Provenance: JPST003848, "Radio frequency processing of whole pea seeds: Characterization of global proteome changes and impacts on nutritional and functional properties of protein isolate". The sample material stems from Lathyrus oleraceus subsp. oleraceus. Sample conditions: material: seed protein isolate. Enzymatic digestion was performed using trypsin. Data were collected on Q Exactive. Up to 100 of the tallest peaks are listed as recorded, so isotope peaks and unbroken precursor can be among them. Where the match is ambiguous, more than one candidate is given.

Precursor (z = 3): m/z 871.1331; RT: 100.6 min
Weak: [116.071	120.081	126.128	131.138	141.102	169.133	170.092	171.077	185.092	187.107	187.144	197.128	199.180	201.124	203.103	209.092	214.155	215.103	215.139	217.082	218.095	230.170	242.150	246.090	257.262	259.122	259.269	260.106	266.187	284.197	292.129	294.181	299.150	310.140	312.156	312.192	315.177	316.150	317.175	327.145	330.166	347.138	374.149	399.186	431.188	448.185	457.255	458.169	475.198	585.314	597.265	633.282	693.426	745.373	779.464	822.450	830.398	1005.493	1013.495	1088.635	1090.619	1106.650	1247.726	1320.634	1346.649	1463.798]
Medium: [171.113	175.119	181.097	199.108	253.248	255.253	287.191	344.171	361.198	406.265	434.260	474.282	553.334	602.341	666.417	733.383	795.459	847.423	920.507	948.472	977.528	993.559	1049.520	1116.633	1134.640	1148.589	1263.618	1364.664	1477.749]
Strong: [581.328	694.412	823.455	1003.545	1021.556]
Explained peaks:
120.081 → imm F
126.128 → reporter ion
131.138 → reporter ion
171.113 → int. PT-CO
175.119 → y(1)
181.097 → int. PT-H2O
185.092 → int. TT-H2O
187.107 → int. DV-CO
187.144 → int. TI-CO
197.128 → int. TI-H2O
199.108 → int. PT
201.124 → int. VT
203.103 → int. TT
214.155 → int. QI-CO
215.103 → int. DV
215.139 → int. TI
217.082 → int. TD
218.095 → int. NM-CO
230.170 → cleaved tag
242.150 → int. QI
246.090 → int. NM
260.106 → int. MQ
287.191 → b(1)
294.181 → int. PTI-H2O
312.156 → int. ITD-H2O
312.192 → int. PTI
316.150 → int. TDV
330.166 → int. ITD
344.171 → y(2)-NH3
347.138 → int. TNM
361.198 → y(2)
374.149 → int. NMQ
406.265 → a(2)
434.260 → b(2)
448.185 → int. TTNM
457.255 → y(3)-NH3
474.282 → y(3)
475.198 → int. TNMQ
553.334 → a(3)
581.328 → b(3)
585.314 → y(4)-NH3
602.341 → y(4)
666.417 → a(4)
694.412 → b(4)
733.383 → y(5)
795.459 → a(5)
823.455 → b(5)
830.398 → y(6)-NH3
847.423 → y(6)
920.507 → b(6)
948.472 → y(7)
993.559 → a(7)
1003.545 → b(7)-H2O
1021.556 → b(7)
1049.520 → y(8)
1106.650 → a(8)
1116.633 → b(8)-H2O
1134.640 → b(8)
1148.589 → y(9)
1247.726 → b(9)
1263.618 → y(10)
1346.649 → y(11)-H2O
1364.664 → y(11)
1463.798 → b(11)
1477.749 → y(12)
Peptide: [+229.1629]-GFFIEPTIITDVTTNMQIWR, probability 99%
PTMs: a TMT 6/10/11-plex tag on the N-terminus | Error: +2.1 ppm | Matched intensity: 87% | Bonds covered: 19 of 19 | Protein: Aminoaldehyde dehydrogenase 2, peroxisomal (AMADH2, Q93YB2) | Observed mass: 2610.377 Da | Residues the ladder does not order: none